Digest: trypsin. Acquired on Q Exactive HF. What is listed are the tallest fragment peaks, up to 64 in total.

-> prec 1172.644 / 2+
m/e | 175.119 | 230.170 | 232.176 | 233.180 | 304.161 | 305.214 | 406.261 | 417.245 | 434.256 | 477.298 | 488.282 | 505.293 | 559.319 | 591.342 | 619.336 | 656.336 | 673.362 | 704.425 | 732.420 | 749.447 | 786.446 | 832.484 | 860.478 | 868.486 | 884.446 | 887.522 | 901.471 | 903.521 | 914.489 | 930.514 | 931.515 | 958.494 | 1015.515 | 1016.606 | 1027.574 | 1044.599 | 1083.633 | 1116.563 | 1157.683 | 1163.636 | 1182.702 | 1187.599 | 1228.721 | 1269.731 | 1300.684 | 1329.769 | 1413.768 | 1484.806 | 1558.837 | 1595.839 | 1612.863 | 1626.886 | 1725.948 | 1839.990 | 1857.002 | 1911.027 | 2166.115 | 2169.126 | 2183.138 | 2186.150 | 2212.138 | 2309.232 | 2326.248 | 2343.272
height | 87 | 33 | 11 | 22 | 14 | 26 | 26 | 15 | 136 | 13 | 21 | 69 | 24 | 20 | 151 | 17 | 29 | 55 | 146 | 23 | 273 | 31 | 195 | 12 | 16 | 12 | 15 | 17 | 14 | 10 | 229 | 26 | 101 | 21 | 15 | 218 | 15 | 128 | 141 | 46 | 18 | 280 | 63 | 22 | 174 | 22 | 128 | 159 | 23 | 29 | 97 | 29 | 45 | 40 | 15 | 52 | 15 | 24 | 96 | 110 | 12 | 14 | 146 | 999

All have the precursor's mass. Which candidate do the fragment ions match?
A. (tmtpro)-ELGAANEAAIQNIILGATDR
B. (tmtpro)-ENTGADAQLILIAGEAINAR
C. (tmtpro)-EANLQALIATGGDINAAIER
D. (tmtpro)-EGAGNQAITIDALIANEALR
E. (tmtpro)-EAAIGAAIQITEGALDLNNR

C, peptide (tmtpro)-EANLQALIATGGDINAAIER.

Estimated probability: 99%
What each peak is: {"175.119": "y1", "304.161": "y2", "417.245": "y3", "488.282": "y4", "559.319": "y5", "673.362": "y6", "786.446": "y7", "901.471": "y8", "958.494": "y9", "1015.515": "y10", "1116.563": "y11", "1187.599": "y12", "1300.684": "y13", "1413.768": "y14", "1484.806": "y15", "1612.863": "y16", "1725.948": "y17", "1839.990": "y18", "1911.027": "y19", "434.256": "b1", "505.293": "b2", "619.336": "b3", "732.420": "b4", "860.478": "b5", "931.515": "b6", "1044.599": "b7", "1157.683": "b8", "1228.721": "b9", "1329.769": "b10", "1558.837": "b13", "1857.002": "b16", "656.336": "y6-NH3", "884.446": "y8-NH3", "1595.839": "y16-NH3", "914.489": "b6-NH3", "1027.574": "b7-NH3", "406.261": "a1", "477.298": "a2", "591.342": "a3", "704.425": "a4", "832.484": "a5", "903.521": "a6", "1016.606": "a7", "1163.636": "precursor-H2O++", "305.214": "cleaved tag"}